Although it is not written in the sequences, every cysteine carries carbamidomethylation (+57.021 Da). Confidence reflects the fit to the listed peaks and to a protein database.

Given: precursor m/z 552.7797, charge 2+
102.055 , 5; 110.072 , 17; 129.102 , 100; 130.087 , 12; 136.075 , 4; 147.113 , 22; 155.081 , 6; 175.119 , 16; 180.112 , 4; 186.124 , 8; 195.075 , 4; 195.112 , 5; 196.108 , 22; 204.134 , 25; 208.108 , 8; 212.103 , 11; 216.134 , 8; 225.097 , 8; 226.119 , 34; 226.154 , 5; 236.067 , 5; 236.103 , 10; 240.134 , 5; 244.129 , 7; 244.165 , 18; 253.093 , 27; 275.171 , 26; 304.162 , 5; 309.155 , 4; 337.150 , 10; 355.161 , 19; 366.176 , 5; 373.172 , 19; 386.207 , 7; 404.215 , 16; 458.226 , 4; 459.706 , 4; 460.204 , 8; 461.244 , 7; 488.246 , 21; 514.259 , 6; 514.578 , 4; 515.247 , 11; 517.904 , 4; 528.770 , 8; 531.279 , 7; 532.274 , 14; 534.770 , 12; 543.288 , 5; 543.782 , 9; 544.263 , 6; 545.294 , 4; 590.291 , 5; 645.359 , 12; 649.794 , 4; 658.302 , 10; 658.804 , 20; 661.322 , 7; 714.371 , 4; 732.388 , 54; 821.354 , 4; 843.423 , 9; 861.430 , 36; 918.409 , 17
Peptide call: [Formyl]-SKESLQEAGK
P(correct): 0.80
Alternative assignments: SK[Formyl]ESLQEAGK (0.05)
Taxon: Mus musculus
Neutral mass: 1103.545 Da
Peak identities (first sequence): {"y1": 147.11, "y2": 204.13, "y3": 275.17, "y4": 404.22, "y5": 532.27, "y6": 645.36, "y7": 732.39, "y8": 861.43, "b2": 244.13, "b3": 373.17, "b4": 460.20, "y1-18": 129.10, "y1-17": 130.09, "y2-18": 186.12, "y4-18": 386.21, "y5-18": 514.26, "y5-17": 515.25, "y7-18": 714.37, "y8-18": 843.42, "b2-18": 226.12, "b3-18": 355.16, "a2": 216.13, "prec-17^2+": 544.26, "int(ESLQ)": 458.23, "Imm-E": 102.06}

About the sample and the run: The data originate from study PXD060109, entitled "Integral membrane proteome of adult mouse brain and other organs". The sample is from Mus musculus. The sample: genotype: wild type; material: heart; extract: integral membrane fraction (carbonate-extracted); time: adult. The sample was digested using trypsin.